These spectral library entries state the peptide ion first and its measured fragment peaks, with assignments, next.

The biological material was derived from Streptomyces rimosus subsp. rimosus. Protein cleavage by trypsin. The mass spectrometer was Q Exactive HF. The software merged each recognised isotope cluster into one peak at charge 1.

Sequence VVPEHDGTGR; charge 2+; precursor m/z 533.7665
-----
84.04 | 3 (Imm-E-H2O)
84.08 | 35
101.11 | 3
106.04 | 8
110.07 | 34 (Imm-H)
112.09 | 4 (Imm-R-NH3)
129.10 | 52
147.11 | 5
171.15 | 29 (a2)
175.12 | 14 (y1)
183.15 | 3
191.09 | 25
199.11 | 9 (internal PE-CO)
199.14 | 10 (b2)
221.10 | 5
227.10 | 6 (internal PE)
377.17 | 7 (y7-H2O++)
386.17 | 4 (y7++)
390.21 | 22 (y4)
391.17 | 6
401.55 | 3
425.69 | 5 (y8-H2O++)
451.57 | 3
468.29 | 8
469.30 | 25
470.24 | 5
470.31 | 66
484.24 | 3 (y9++)
502.27 | 3
505.24 | 11 (y5)
516.27 | 4
642.29 | 16
642.30 | 40 (y6)
663.28 | 5
727.27 | 4
771.34 | 3 (y7)
772.34 | 3
776.36 | 14
840.38 | 3
868.39 | 100 (y8)
-----
Estimated confidence: confident

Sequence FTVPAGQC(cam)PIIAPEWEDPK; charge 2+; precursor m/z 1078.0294
-----
169.10 | 12 (internal PA)
175.12 | 11
191.08 | 6
226.12 | 11 (internal PAG)
226.16 | 9 (y2-H2O)
231.11 | 25 (b2-H2O)
243.15 | 10
244.17 | 73 (y2)
249.12 | 10 (b2)
330.18 | 15 (b3-H2O)
350.15 | 7
354.18 | 36 (internal PAGQ)
359.19 | 7 (y3)
423.20 | 6
486.21 | 9
497.18 | 10
514.21 | 36 (internal PAGQC(cam))
555.30 | 6 (b6-H2O)
657.25 | 51 (internal PEWED)
674.32 | 16 (y5)
683.35 | 7 (b7-H2O)
696.35 | 7
724.35 | 25
728.29 | 30
740.38 | 6
837.43 | 25
844.38 | 36
900.41 | 85 (y7)
908.47 | 27
971.45 | 66 (y8)
1051.51 | 37
1084.54 | 29 (y9)
1211.55 | 9
1292.55 | 12
1294.68 | 100 (y11)
1363.58 | 16
1454.71 | 34 (y12)
1564.71 | 34
1807.87 | 67 (y16)
2155.09 | 37
-----
Estimated confidence: confident

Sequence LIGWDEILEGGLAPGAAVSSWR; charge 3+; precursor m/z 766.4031
-----
159.09 | 2 (Imm-W)
175.12 | 3 (y1)
199.18 | 5 (a2)
226.12 | 7 (internal APG)
227.18 | 3 (b2)
243.13 | 2 (internal EI)
269.16 | 2
297.16 | 8 (internal APGA)
396.23 | 3 (internal PGAAV)
448.23 | 3 (y3)
535.26 | 12 (y4)
601.26 | 3
634.33 | 10 (y5)
669.33 | 2
686.35 | 2 (a6)
696.33 | 3 (b6-H2O)
705.37 | 12 (y6)
714.34 | 7 (b6)
776.41 | 8 (y7)
782.41 | 2
799.44 | 2 (a7)
809.41 | 2 (b7-H2O)
827.43 | 7 (b7)
829.47 | 2
833.43 | 22 (y8)
843.39 | 2
883.45 | 2
912.47 | 2 (y9-H2O)
913.46 | 3 (y9-NH3)
930.48 | 100 (y9)
940.51 | 4 (b8)
957.43 | 2
988.49 | 2
1001.52 | 10 (y10)
1052.51 | 2
1070.52 | 6
1126.58 | 2 (b10)
1165.59 | 3 (b11-H2O)
1183.60 | 10 (b11)
1228.64 | 2 (y13)
-----
Estimated confidence: confident

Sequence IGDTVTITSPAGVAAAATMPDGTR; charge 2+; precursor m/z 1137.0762
-----
175.12 | 7 (y1)
237.14 | 5
272.17 | 15
286.14 | 5 (b3)
333.19 | 26 (y3)
355.16 | 5
369.18 | 6 (b4-H2O)
373.17 | 7 (internal GDTV)
387.19 | 7 (b4)
397.24 | 5
400.20 | 8
456.21 | 5
486.26 | 5 (b5)
545.27 | 17 (y5)
551.29 | 9
569.30 | 13 (b6-H2O)
587.30 | 7 (b6)
676.31 | 5 (y6)
682.38 | 5 (b7-H2O)
777.36 | 5 (y7)
848.39 | 8 (y8)
919.43 | 7 (y9)
990.47 | 4 (y10)
1061.51 | 19 (y11)
1113.53 | 16
1119.52 | 5
1217.59 | 12 (y13)
1288.61 | 5
1340.65 | 6
1360.61 | 9
1385.69 | 100 (y15)
1472.72 | 49 (y16)
1573.76 | 89 (y17)
1597.75 | 5
1686.86 | 18 (y18)
1688.83 | 5
1787.90 | 37 (y19)
2117.08 | 11
2255.10 | 5
2273.10 | 47
-----
Estimated confidence: confident